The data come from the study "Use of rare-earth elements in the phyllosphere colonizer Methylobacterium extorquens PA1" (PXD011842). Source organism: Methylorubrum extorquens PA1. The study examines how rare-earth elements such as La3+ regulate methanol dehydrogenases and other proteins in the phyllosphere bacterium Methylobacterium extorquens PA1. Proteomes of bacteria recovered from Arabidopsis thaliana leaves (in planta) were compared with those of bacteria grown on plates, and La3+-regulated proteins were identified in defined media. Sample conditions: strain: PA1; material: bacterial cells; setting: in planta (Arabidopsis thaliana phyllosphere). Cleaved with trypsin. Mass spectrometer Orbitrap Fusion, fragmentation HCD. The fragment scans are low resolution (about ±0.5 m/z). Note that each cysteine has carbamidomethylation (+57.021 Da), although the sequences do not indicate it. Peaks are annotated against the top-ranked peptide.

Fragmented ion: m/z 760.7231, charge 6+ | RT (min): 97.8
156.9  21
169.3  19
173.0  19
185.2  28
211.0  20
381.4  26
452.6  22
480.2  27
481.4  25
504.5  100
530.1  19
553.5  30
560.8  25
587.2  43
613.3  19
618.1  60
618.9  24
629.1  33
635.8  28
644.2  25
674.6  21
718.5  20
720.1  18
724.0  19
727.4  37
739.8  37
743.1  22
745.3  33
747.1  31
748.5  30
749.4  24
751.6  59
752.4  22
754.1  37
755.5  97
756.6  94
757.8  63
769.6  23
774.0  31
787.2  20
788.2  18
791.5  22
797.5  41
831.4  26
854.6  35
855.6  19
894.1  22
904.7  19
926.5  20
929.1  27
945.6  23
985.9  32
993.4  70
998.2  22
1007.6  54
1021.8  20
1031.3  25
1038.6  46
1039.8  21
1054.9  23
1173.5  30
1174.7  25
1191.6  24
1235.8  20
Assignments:
  185.2 b2
  480.2 y3-18
  504.5 y8^2
  530.1 b9^2
  560.8 y9^2
  587.2 b10^2 or b5
  613.3 y4
  797.5 y6
  831.4 b7
  926.5 y24^3
  945.6 b8
  1007.6 y8
  1173.5 b10
  1235.8 y10
Ranking: {"IADRMEDNLDLIALAETWDNGKPIRETTAADIPLAIDHWR": "good"}
Modified residues: none
Elemental formula: C200H316N56O64S
Intensity explained: 23%
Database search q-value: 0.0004
Protein match: Aldehyde dehydrogenase (aldA, A0A1S1P1Q5)
Protein positions: 88-127
Taxon: Methylorubrum extorquens
Neutral mass: 4558.295 Da